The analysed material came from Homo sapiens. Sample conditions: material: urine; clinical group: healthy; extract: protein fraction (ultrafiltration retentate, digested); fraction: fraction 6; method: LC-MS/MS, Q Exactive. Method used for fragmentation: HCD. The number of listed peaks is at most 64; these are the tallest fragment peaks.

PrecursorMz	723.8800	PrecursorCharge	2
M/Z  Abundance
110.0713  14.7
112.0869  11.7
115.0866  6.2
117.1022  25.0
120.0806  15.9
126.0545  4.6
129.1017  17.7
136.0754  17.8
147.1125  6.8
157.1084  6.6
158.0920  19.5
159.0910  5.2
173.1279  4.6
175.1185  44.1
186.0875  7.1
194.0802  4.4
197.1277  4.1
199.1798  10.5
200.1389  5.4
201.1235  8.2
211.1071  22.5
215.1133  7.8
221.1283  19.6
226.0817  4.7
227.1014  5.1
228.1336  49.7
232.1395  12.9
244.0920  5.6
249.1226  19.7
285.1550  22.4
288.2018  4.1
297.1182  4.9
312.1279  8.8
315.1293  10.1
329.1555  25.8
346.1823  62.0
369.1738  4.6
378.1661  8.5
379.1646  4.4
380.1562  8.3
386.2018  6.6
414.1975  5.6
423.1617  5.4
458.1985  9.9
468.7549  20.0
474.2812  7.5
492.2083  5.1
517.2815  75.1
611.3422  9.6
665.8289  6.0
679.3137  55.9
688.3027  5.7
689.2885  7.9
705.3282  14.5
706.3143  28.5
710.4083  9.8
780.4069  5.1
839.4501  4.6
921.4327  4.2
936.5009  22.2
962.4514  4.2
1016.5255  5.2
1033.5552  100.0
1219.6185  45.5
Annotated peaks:
y1 +R	175.1185
y2 +L	288.2018
y3 +W	474.2812
y4 +H	611.3422
y5 +V	710.4083
y6 +E	839.4501
y7 +P	936.5009
y7^2	468.7549
y8 +P	1033.5552
y8^2	517.2815
y10 +GE	1219.6185
b2 +VQ	228.1336
b3 +G	285.1550
b4 +E	414.1975
y1-H2O	157.1084
y1-NH3	158.0920
y8-NH3	1016.5255
y11-NH3^2	665.8289
b2-NH3	211.1071
a2	200.1389
a4	386.2018
int(QG)	186.0875
int(EP)	227.1014
int(QGE-H2O)	297.1182
int(QGE)	315.1293
Imm-H	110.0713
Imm-R-NH3	112.0869
Imm-W	159.0910
Proposed peptides:
- VQGEPPEVHWLR (99%)
Formula: C66H99N19O18; Cleavages seen: 10 of 11; Neutral mass: 1445.745 Da